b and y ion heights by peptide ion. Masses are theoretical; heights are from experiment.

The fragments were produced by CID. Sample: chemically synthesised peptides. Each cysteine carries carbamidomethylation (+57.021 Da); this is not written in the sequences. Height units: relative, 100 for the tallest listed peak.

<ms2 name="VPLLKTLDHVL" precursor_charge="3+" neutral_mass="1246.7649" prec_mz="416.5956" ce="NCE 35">
<m_z>132.1019 197.1284 231.1703 349.1976 368.2292 469.7871 483.2562 509.3082 526.3292 551.3915 558.8424 574.8555 596.3402</m_z>
<intensity>1.23 3.70 1.23 2.47 1.23 3.70 2.47 14.81 23.45 3.70 16.05 100.00 1.23</intensity>
<assignment>"y1" "b2" "y2" "y6++" "y3" "y8++" "y4" "b9++" "y9++" "b5" "b10++" "y10++" "y5"</assignment>
</ms2>

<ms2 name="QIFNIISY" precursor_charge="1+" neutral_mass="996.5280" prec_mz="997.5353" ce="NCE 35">
<m_z>389.2183 503.2613 609.3243 616.3453 729.4294 756.3926 816.4614</m_z>
<intensity>2.00 10.00 4.00 60.01 100.00 10.00 48.00</intensity>
<assignment>"b3" "b4" "y5" "b5" "b6" "y6" "b7"</assignment>
</ms2>

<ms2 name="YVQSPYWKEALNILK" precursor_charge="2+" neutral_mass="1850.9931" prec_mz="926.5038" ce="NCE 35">
<m_z>260.1969 263.1390 373.2809 391.1976 478.2296 487.3239 557.8346 575.2824 591.2849 600.4079 626.8035 639.3663 671.4450 683.3455 687.8926 731.4086 738.3457 740.3670 795.4379 796.9090 800.4876 844.9722 853.4510 928.5826 1052.5200 1114.6619 1181.5626 1252.5997 1277.7252 1365.6837 1374.7780 1461.8101 1479.7267 1589.8687 1592.8108 1688.9370 1705.8948</m_z>
<intensity>2.00 2.00 6.00 9.00 9.00 10.00 3.00 4.00 3.00 7.00 5.00 4.00 17.00 7.00 28.00 45.00 5.00 22.00 37.01 24.00 25.00 15.00 5.00 4.00 3.00 23.00 14.00 11.00 11.00 18.99 100.00 43.99 14.00 7.00 20.00 2.00 9.00</intensity>
<assignment>"y2" "b2" "y3" "b3" "b4" "y4" "y9++" "b5" "b9++" "y5" "b10++" "y10++" "y6" "b11++" "y11++" "y12++" "b6" "b12++" "y13++" "b13++" "y7" "y14++" "b14++" "y8" "b8" "y9" "b9" "b10" "y10" "b11" "y11" "y12" "b12" "y13" "b13" "y14" "b14"</assignment>
</ms2>

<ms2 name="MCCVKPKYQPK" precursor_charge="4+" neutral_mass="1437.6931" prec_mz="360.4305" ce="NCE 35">
<m_z>380.7213 383.2146 431.5365 436.5581 494.3029 574.3182</m_z>
<intensity>4.00 5.00 8.00 100.00 2.00 1.00</intensity>
<assignment>"y6++" "y9+++" "b10+++" "y10+++" "y8++" "y9++"</assignment>
</ms2>

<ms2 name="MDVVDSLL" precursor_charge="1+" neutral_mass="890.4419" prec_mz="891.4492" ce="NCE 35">
<m_z>346.1431 445.2115 447.2449 546.3134 560.2385 645.3818 647.2705 760.4087</m_z>
<intensity>4.00 4.00 3.00 10.00 9.00 7.00 11.00 100.00</intensity>
<assignment>"b3" "b4" "y4" "y5" "b5" "y6" "b6" "y7"</assignment>
</ms2>

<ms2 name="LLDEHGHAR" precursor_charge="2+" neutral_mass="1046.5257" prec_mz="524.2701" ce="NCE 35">
<m_z>175.1190 220.6219 227.1754 246.1561 289.1513 333.1663 342.2024 353.6726 383.2150 411.1861 437.2143 440.2365 467.7281 471.2449 577.2953 608.3038 665.3253 706.3380 802.3842 821.3649 873.4213 934.4490</m_z>
<intensity>10.00 2.00 20.00 18.01 18.01 1.00 25.00 33.01 26.00 100.00 2.00 95.02 54.98 24.00 75.00 45.00 13.00 35.01 6.00 64.01 9.00 1.00</intensity>
<assignment>"y1" "y4++" "b2" "y2" "y5++" "b6++" "b3" "y6++" "y3" "y7++" "b8++" "y4" "y8++" "b4" "y5" "b5" "b6" "y6" "b7" "y7" "b8" "y8"</assignment>
</ms2>

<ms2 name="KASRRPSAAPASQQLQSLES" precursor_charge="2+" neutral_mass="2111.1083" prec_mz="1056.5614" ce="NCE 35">
<m_z>443.2725 511.7963 599.3736 654.8602 696.4264 718.8895 775.4315 804.4098 839.4608 854.4955 882.9768 913.4794 925.5327 932.4683 939.5189 956.9954 992.5140 1004.0402 1019.5004 1187.5902 1258.6273 1513.7493 1669.8503</m_z>
<intensity>2.00 2.00 5.00 2.00 2.00 3.00 3.00 4.00 4.00 2.00 2.00 5.00 13.00 2.00 5.00 7.00 14.00 100.00 1.00 4.00 2.00 4.00 3.00</intensity>
<assignment>"b4" "b10++" "b5" "b13++" "b6" "b14++" "b15++" "y7" "b16++" "b8" "b17++" "y17++" "b9" "y8" "b18++" "y18++" "y19++" "b19++" "y9" "y11" "y12" "y15" "y16"</assignment>
</ms2>

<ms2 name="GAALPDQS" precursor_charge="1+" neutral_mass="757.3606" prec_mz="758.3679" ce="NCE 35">
<m_z>234.1084 313.1870 349.1354 410.2398 446.1881 525.2667 559.2722 630.3093 653.3253</m_z>
<intensity>3.00 2.00 1.00 3.00 100.00 2.00 11.00 7.00 24.00</intensity>
<assignment>"y2" "b4" "y3" "b5" "y4" "b6" "y5" "y6" "b7"</assignment>
</ms2>

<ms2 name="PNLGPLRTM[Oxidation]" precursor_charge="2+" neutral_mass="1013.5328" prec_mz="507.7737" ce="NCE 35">
<m_z>166.0532 212.1030 267.1009 268.6467 317.1731 325.1870 345.6838 374.7269 382.2085 402.2258 423.2020 425.2507 459.2473 479.2613 536.2861 592.3453 633.3389 690.3604 748.4464 803.4444 849.4941 917.4873</m_z>
<intensity>30.00 56.98 10.00 2.00 5.00 34.01 1.00 2.00 14.00 5.00 15.00 24.00 4.00 9.00 3.00 4.00 72.02 100.00 11.00 49.00 36.01 10.00</intensity>
<assignment>"y1" "b2" "y2" "y4++" "y5++" "b3" "y6++" "b7++" "b4" "y7++" "y3" "b8++" "y8++" "b5" "y4" "b6" "y5" "y6" "b7" "y7" "b8" "y8"</assignment>
</ms2>